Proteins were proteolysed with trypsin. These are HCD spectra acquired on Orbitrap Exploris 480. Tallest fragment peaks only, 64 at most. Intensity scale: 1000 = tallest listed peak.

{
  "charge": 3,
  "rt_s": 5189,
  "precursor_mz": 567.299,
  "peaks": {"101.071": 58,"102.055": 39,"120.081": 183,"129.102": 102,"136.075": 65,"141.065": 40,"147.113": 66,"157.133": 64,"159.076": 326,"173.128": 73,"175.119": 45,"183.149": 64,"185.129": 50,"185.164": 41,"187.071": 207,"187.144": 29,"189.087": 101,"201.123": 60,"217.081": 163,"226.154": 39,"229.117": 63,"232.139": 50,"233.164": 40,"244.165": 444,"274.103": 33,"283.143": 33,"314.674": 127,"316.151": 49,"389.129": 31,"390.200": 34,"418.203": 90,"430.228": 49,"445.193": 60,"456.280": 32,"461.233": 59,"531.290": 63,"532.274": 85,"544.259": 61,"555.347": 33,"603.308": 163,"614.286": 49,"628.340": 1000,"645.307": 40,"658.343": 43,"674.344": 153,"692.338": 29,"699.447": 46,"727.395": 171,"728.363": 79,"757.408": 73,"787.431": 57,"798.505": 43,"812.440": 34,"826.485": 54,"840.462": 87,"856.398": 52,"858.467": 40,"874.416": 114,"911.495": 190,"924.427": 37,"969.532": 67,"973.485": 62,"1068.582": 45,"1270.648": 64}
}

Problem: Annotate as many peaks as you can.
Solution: {"175.119": "y1", "232.139": "y2", "418.203": "y4", "531.290": "y5", "628.340": "y6", "314.674": "y6++", "826.485": "y8", "217.081": "b2", "316.151": "b3", "445.193": "b4", "544.259": "b5", "645.307": "b6", "874.416": "b8", "973.485": "b9", "856.398": "b8-H2O", "189.087": "a2", "430.228": "int VTTQ", "101.071": "Imm-Q", "102.055": "Imm-E"}

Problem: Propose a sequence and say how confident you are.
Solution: SEVEVTTQVVPLGEGR
Certainty: 99%
Likely also present: VNREDLLALAAAANEK, 3+, precursor 566.64. Ions: y1 147.113, y3 390.200, y4 461.233, y5 532.274, y6 603.308, b5 614.286, y7 674.344, y8 787.431, b7 840.462, y9 858.467, b8 911.495